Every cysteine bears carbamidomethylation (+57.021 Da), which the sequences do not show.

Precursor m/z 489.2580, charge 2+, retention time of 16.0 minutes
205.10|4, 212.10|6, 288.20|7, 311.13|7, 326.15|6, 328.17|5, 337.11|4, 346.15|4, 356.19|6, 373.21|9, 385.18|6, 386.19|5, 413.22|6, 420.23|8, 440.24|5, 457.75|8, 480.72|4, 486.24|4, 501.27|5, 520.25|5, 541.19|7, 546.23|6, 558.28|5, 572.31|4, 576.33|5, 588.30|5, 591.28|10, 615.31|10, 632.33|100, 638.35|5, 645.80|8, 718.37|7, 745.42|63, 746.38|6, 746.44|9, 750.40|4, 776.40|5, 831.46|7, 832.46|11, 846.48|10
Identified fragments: 205.10 [a2], 328.17 [b3-18], 373.21 [y8(2+)], 501.27 [y5-17], 558.28 [y6-17], 615.31 [y7-17], 632.33 [y7], 745.42 [y8], 846.48 [y9]
Peptide call: MTIGGQAATK
Conf.: highly likely
Modifications: none | Monoisotopic mass: 976.5012 Da | Matched intensity: 53% | Bond coverage: 3 of 9 | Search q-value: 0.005 | Measured neutral mass: 976.501 Da | Residues the ladder does not order: G4-K10

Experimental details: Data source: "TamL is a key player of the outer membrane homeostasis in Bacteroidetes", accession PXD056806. Taxon: Flavobacterium johnsoniae. The sample: medium: CYE medium. Enzymatic digestion was performed using trypsin. Analysis was carried out on timsTOF Pro.